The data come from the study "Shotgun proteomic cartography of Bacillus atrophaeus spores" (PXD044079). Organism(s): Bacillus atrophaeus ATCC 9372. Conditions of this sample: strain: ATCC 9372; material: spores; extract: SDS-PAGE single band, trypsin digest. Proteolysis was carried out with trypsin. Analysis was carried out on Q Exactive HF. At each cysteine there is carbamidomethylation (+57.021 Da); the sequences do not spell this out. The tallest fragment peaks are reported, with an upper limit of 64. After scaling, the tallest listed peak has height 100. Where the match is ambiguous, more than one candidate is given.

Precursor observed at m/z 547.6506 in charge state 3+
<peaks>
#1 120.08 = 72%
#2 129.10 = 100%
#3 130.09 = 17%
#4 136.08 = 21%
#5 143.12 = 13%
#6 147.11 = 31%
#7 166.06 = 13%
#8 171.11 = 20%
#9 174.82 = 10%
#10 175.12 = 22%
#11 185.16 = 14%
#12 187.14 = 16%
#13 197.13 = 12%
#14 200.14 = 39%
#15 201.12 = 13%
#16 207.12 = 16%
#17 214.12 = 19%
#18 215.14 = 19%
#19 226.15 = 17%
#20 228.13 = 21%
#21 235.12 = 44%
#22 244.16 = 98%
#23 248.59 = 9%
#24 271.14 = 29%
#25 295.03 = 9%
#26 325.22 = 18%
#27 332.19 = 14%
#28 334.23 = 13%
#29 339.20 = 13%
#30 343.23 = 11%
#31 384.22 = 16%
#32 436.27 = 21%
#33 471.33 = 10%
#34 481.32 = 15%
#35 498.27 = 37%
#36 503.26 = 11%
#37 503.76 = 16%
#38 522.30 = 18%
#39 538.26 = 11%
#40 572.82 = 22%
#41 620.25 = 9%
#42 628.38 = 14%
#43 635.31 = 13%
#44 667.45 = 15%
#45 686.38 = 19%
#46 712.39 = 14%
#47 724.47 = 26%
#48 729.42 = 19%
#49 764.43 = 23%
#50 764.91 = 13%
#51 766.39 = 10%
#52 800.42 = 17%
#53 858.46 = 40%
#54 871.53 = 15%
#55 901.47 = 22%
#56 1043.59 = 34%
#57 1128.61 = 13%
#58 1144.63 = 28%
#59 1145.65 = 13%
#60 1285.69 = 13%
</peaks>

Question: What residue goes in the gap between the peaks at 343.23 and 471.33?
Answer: Between the peaks lies a gap of 128.10, matching lysine (K), for which the residue mass is 128.09.

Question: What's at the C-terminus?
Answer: Lysine [K].

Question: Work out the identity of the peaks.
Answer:
y1	147.11
y2	244.16
y3	343.23
y4	471.33
y6	667.45
y6²⁺	334.23
y7	724.47
y8	871.53
y8²⁺	436.27
y10	1043.59
y10²⁺	522.30
y11	1144.63
y11²⁺	572.82
y13²⁺	686.38
y15²⁺	764.43
b2	171.11
b4	384.22
y1-H2O	129.10
y1-NH3	130.09
y2-H2O	226.15
y3-H2O	325.22
a2	143.12
int GVN	271.14
imm F	120.08

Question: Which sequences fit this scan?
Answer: LGVNLTGDFGPVKVPK (0.99)

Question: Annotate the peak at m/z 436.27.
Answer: Ion y8²⁺ is the peak at m/z 436.27: the last 8 residues (FGPVKVPK), charge 2+.

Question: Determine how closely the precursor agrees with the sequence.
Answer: The mass error is +0.1 ppm, as the calculated m/z is 547.6505.

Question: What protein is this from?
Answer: Signal peptidase I (BATR1942_04970, A0ABM5LVM0), residues 132 to 147.

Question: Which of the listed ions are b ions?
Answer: b2 and b4.